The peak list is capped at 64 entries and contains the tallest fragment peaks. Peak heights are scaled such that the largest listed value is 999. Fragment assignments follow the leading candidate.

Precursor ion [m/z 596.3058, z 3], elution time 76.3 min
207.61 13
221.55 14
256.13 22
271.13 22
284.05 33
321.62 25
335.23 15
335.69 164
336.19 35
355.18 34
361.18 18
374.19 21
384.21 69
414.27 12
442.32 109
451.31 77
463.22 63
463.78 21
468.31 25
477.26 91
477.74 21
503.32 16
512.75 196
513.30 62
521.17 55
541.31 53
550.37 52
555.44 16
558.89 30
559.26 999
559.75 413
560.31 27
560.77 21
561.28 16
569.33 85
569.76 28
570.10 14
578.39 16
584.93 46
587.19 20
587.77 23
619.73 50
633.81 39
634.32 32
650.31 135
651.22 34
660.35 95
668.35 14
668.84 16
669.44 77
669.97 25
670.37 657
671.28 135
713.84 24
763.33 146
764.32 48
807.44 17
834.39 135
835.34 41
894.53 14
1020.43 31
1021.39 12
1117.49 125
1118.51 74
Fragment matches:
m/z 361.18: y2
m/z 521.17: y3
m/z 650.31: y4
m/z 763.33: y5
m/z 834.39: y6
m/z 1020.43: y7
m/z 1117.49: y8
m/z 559.26: y8++
m/z 442.32: b1
m/z 541.31: b2
m/z 271.13: b2++
m/z 670.37: b3
m/z 335.69: b3++
m/z 384.21: b4++
m/z 477.26: b5++
m/z 512.75: b6++
m/z 569.33: b7++
m/z 633.81: b8++
m/z 713.84: b9++
m/z 651.22: y4 isotope
m/z 671.28: b3 isotope
m/z 764.32: y5 isotope
m/z 835.34: y6 isotope
m/z 1021.39: y7 isotope
m/z 1118.51: y8 isotope
Peptide candidates: {"(+304.21)-HVEPWALEC(+57.02)WR": "99%"}
Mods: a TMTpro tag on the N-terminus and carbamidomethylation on C9
Monoisotopic mass: 1785.8945 Da
Precursor mass error: +0.6 ppm
Explained intensity: 69%
Bonds covered: 9 of 10
From protein: DeoR-family transcriptional regulator (KY5_1439c, A0A291Q4N6)
Precursor neutral mass: 1785.896 Da
Stretches of unproven order: W10-R11

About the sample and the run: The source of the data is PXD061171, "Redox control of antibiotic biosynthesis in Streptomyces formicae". Material from Streptomyces formicae was analysed. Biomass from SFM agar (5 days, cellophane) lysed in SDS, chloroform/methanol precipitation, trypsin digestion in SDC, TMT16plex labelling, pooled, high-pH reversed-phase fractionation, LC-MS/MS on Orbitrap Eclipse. Sample details: material: whole-cell biomass; medium: SFM agar; time: 5 days growth. The enzyme used for digestion was trypsin. Mass spectrometer: Orbitrap Eclipse. Fragmentation method: CID. MS2 resolution: low (0.5 m/z tolerance).